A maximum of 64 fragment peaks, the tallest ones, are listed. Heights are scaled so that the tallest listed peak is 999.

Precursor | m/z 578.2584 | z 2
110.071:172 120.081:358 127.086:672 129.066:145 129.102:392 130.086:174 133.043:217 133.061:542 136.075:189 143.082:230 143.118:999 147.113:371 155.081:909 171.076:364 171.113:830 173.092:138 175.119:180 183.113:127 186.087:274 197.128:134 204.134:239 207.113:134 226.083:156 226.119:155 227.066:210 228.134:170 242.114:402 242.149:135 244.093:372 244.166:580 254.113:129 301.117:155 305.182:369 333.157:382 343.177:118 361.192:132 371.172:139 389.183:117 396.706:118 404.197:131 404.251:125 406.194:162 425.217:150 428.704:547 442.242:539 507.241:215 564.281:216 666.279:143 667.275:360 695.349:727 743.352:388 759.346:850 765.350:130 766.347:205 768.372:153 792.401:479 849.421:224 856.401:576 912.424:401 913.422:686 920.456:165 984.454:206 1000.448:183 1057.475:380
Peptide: DQGSGFC(+57.02)VTGK
Assignment confidence: 99%
Runners-up: none in contention
Mods: carbamidomethylation on C7
Elemental formula: C47H74N14O18S
Precursor error: -0.3 ppm
Share of listed intensity explained: 20%
Backbone bonds with an ion: 8 of 10
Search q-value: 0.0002
Species: Mus musculus
Explained peaks:
immonium F: 120.081
y1-H2O: 129.102
y1-NH3: 130.086
immonium C(cam): 133.043
y1: 147.113
y2: 204.134
b2-H2O: 226.083
b2-NH3: 227.066
b2: 244.093
b3: 301.117
y3: 305.182
y4: 404.251
y5: 564.281
y7: 768.372
y9: 912.424

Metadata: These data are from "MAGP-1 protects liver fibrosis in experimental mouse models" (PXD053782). Organism of origin: Mus musculus. Conditions of this sample: material: liver extracellular matrix scaffold; genotype: wild type (Mfap2+/+ littermate); treatment: carbon tetrachloride (CCl4) injection; time: 8 weeks of CCl4; extract: decellularized insoluble matrix, in-solution digest. Proteins were subjected to digestion with trypsin. Setup: LTQ Orbitrap Elite, HCD.